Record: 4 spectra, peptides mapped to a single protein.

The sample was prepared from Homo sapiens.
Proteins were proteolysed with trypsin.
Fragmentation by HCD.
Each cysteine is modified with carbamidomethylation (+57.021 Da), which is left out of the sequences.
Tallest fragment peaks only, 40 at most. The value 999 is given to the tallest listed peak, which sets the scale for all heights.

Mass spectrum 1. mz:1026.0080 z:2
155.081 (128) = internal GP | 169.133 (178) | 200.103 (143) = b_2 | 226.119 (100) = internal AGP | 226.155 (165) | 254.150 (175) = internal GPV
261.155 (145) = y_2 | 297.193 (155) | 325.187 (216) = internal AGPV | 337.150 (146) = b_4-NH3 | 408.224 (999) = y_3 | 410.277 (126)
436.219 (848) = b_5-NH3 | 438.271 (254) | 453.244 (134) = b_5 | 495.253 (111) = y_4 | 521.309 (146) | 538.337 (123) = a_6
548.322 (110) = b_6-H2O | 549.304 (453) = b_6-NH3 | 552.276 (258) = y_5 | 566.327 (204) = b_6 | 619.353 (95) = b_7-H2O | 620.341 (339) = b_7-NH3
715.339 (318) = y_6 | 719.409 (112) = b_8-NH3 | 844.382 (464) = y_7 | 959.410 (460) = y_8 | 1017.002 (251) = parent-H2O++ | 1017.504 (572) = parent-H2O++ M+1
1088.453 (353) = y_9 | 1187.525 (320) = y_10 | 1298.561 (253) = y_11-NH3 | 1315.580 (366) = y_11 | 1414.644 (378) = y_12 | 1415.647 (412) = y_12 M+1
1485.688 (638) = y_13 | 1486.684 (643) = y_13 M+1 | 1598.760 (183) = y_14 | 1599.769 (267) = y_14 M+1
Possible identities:
#1 QAGPVIAVQVEN[Deamidated]EYGSFNK	0.99

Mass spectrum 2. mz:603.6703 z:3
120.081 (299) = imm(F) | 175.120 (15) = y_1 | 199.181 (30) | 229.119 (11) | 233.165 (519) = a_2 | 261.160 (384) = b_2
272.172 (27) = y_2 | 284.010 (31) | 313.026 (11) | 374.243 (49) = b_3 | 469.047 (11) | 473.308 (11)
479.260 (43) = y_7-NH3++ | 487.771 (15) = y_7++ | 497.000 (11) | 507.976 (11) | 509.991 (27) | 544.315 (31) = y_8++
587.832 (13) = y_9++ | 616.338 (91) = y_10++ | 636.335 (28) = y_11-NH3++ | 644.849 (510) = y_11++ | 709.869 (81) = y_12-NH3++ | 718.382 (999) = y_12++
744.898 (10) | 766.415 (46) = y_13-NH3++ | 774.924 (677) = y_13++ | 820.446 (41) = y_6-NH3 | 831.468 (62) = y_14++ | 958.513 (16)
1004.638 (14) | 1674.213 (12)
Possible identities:
#1 FLIFGGSIHYFRVPR	0.99

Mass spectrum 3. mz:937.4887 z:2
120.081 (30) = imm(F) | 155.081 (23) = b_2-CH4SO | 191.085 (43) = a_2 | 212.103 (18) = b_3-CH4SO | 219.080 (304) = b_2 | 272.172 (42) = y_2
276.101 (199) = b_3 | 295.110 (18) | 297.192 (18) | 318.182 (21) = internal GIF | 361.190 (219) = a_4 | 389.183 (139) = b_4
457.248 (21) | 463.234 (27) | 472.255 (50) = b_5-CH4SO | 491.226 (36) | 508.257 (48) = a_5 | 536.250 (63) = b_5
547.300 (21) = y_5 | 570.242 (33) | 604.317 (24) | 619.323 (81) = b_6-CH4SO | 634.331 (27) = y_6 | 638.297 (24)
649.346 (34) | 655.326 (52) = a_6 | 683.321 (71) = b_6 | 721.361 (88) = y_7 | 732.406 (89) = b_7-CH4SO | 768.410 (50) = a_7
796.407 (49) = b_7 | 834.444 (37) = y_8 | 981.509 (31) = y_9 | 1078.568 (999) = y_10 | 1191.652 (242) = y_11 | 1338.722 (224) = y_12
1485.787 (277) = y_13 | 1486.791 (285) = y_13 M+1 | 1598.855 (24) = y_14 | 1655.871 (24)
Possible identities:
#1 M[Oxidation]AGIFFLPFISSGFAPR	0.99

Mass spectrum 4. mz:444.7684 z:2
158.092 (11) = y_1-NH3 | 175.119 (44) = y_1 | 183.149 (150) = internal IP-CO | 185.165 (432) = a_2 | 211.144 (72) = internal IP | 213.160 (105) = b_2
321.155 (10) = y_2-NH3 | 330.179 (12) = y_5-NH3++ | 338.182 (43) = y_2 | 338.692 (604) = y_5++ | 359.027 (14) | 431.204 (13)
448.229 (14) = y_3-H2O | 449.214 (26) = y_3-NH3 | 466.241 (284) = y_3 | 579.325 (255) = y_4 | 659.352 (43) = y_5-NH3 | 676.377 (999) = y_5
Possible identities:
#1 VIPLQYR	0.99

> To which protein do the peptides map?
Beta-galactosidase-1-like protein 3 (GLB1L3, Q8NCI6).

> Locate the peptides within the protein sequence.
MAGIFFLPFISSGFAPR (16-32), FLIFGGSIHYFRVPR (87-101), VIPLQYR (208-214), QAGPVIAVQVENEYGSFNK (215-233).

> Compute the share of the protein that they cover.
58 of 653 amino acid residues (9%).